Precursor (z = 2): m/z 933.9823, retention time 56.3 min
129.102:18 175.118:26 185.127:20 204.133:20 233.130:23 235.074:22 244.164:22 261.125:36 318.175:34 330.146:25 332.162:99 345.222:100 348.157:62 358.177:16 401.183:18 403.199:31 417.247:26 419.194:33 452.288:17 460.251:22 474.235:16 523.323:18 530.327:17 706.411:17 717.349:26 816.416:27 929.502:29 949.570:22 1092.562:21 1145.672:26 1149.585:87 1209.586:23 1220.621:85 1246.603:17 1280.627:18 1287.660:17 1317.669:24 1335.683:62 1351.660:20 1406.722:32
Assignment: LAM(+15.99)LAAAGFM(+15.99)AQELVNGK
Conf.: high
Monoisotopic mass: 1865.9379 Da
Mass error: +6.5 ppm
Explained intensity: 28%
Backbone bonds with an ion: 9 of 17
From protein: Uncharacterized protein (PTTT1_LOCUS39300, A0A8J9SEX7)
Species: Phaeodactylum tricornutum
Order not fixed by the main ion series: L1-A2, L4-A5, G8-E13, G17-K18
Fragment matches: 129.102 -> y1-H2O+, 185.127 -> b2+, 204.133 -> y2+, 318.175 -> y3+, 332.162 -> b3+, 403.199 -> internal-AM(+15.99)LA, 417.247 -> y4+, 523.323 -> b6-CH4SO+, 530.327 -> y5+, 1209.586 -> y11+, 1280.627 -> y12+, 1287.660 -> y13-CH4SO+, 1351.660 -> y13+

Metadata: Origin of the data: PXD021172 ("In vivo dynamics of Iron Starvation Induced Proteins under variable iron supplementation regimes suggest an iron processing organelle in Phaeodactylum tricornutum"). The origin of the sample is Phaeodactylum tricornutum. The digest was prepared with trypsin. Data were collected on Q Exactive Plus.